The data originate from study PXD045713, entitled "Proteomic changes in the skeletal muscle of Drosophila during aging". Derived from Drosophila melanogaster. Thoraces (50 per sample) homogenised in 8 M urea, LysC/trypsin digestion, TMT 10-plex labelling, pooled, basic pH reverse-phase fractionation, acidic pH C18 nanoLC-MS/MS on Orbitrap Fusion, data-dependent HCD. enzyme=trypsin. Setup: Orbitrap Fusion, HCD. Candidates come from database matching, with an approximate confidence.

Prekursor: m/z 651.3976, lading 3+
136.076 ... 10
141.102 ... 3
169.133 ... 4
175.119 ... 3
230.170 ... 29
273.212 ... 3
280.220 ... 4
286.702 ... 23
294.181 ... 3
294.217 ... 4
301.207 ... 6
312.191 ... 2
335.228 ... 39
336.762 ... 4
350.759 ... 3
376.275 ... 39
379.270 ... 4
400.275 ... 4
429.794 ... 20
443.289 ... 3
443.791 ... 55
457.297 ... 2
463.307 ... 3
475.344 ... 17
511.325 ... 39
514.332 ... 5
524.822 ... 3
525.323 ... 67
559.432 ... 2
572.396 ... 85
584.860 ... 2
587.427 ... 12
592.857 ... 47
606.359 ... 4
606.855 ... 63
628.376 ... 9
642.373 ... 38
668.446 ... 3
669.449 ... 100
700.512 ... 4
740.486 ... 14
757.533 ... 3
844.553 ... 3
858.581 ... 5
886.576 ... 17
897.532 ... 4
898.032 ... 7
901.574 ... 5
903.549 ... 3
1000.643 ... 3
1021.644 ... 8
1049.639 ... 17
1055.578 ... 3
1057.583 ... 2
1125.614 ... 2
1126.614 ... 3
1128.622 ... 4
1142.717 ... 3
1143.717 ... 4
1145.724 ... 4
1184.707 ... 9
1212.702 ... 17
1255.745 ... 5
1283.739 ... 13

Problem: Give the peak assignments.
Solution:
669.45 y(4)+
572.40 y(3)+
525.32 b(5)++
606.86 b(6)++
443.79 b(4)++
376.28 y(1)+
335.23 y(4)++
642.37 b(7)++
230.17 cleaved tag
286.70 y(3)++
886.58 b(4)+
1049.64 b(5)+
1212.70 b(6)+
475.34 y(2)+
740.49 y(5)+
1283.74 b(7)+
587.43 b(1)+
136.08 imm. Y
1184.71 a(6)+
1021.64 a(5)+
1255.75 a(7)+
858.58 a(4)+
700.51 b(2)+
294.22 b(1)++
379.27 b(3)++
294.18 internal PPV
903.55 y(6)+
757.53 b(3)+
350.76 b(2)++
559.43 a(1)+

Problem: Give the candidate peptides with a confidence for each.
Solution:
1) [TMT6plex]-K[TMT6plex]IGEYYAPPVK[TMT6plex] (very high, 99%)

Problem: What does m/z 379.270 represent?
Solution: That's b(3)++ at m/z 379.270, in other words the first 3 residues (KIG), charge 2+.

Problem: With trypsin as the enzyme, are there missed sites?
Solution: 1 missed: after K1.

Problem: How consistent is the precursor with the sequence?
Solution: The deviation from the calculated m/z of 651.3990 is -2.1 ppm.